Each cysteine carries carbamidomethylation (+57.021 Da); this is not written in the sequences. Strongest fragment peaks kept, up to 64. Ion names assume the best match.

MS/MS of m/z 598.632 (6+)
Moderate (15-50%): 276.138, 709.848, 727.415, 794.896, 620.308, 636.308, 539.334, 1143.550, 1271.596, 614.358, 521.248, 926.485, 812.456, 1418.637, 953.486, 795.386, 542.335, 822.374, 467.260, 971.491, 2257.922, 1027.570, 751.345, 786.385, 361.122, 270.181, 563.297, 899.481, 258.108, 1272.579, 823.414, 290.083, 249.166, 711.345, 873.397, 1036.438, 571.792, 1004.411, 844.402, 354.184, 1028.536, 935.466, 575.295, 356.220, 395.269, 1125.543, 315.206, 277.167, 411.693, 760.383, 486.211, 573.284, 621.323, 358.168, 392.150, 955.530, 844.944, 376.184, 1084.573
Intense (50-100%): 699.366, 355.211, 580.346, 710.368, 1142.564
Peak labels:
  699.37 y6
  355.21 y3
  1142.56 y10
  276.14 b2
  709.85 y12 2+
  794.90 y14 2+
  620.31 b6
  636.31 y11 2+
  539.33 y5
  1271.60 y11
  521.25 b5
  926.49 y8
  812.46 y7
  822.37 b8
  751.35 b7
  786.39 y14-NH3 2+
  361.12 internal-EAC
  270.18 internal-LVG
  563.30 y15 3+
  571.79 y10 2+
  935.47 b9
  1125.54 y10-NH3
  392.15 internal-FED
Match: FQSSAVMALQEACEAYLVGLFEDTNLCAIHAK, probability 90%
Modified residues: only the fixed ones
Chemical formula: C157H244N40O50S3
Calculated monoisotopic mass: 3585.6942 Da
Explained intensity: 45%
Bond coverage: 16 of 31
Source protein: Histone H3.1 (H3C1, P68431)
Protein positions: 85-116
Precursor neutral mass: 3585.748 Da
Residues whose order the peaks leave open: F1-Q2, S3-A5, Q10-L17, G19-L20, D23-T24, A28-I29, H30-K32

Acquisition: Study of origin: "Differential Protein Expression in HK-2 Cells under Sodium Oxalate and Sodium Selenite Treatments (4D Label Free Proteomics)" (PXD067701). This sample is of Homo sapiens origin. The sample: strain: HK-2; material: cells. Protease used: trypsin. MS2 spectra: HCD, acquired on Q Exactive.